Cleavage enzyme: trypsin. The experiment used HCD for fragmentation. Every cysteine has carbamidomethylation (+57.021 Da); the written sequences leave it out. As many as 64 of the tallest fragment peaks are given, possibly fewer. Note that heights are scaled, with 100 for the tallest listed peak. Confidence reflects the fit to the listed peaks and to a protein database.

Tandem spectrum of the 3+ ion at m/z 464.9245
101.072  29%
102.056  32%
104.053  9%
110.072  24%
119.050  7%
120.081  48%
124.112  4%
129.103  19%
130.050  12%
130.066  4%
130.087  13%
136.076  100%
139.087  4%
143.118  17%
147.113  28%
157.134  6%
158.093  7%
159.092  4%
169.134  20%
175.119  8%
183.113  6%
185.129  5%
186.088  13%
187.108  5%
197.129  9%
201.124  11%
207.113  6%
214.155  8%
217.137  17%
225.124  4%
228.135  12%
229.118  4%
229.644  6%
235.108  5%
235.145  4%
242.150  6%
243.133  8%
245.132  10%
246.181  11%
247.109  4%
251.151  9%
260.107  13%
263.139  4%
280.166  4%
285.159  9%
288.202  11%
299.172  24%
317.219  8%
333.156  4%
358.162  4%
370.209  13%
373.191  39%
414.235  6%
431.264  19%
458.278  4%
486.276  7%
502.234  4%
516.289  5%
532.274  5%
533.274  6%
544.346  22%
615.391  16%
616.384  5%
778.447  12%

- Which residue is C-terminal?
  K, that is, lysine.

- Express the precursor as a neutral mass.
  In daltons, 1391.752, from (m/z − 1.00728) × 3.

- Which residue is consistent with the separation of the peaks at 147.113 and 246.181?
  The gap is 99.068, which matches valine (V), residue mass 99.068.

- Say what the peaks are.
    101.07 Q immonium
  102.06 E immonium
  104.05 M immonium
  129.10 y1-H2O
  130.09 y1-NH3
  136.08 Y immonium
  147.11 y1
  217.14 a2
  245.13 b2
  246.18 y2
  285.16 internal NAV
  299.17 internal ALN
  317.22 y3
  370.21 internal ALNA
  373.19 b3
  414.24 y4-NH3
  431.26 y4
  458.28 a4
  486.28 b4
  502.23 internal MQIE
  544.35 y5
  778.45 y7

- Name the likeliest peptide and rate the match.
  LMQIEYALNAVK
Posterior probability: 99%

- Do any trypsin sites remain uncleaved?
  None present.

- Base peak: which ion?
  m/z 136.076: Y immonium, the immonium ion of tyrosine.